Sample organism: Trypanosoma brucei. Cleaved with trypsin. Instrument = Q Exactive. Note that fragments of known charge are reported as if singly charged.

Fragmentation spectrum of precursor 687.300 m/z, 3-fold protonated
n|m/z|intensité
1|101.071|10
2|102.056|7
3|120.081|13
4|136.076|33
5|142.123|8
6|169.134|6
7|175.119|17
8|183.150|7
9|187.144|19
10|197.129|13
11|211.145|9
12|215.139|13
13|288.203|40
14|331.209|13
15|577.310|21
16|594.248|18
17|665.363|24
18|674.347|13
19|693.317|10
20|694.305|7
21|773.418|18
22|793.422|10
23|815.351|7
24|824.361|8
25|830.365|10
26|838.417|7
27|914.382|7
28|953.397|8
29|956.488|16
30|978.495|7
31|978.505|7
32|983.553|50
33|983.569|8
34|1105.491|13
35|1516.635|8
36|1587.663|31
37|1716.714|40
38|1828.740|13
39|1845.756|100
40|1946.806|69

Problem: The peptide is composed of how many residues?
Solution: Residues: 16.

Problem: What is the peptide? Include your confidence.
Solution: LTEEAERYDEMVQC[+57.0215]MR [0.99]

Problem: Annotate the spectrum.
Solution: 101.071: Imm-Q; 102.056: Imm-E; 136.076: Imm-Y; 175.119: y1+; 187.144: a2+; 197.129: b2-H2O+; 215.139: b2+; 594.248: y4+; 693.317: y5+; 694.305: y10++; 824.361: y6+; 914.382: y14-H2O++; 953.397: y7+; 1516.635: y11+; 1587.663: y12+; 1716.714: y13+; 1828.740: y14-NH3+; 1845.756: y14+; 1946.806: y15+

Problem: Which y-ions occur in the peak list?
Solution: y1, y4, y5, y6, y7, y10, y11, y12, y13, y14 and y15.

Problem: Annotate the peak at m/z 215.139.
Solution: m/z 215.139 is due to b2+, that is, the first 2 residues (LT), charge 1+.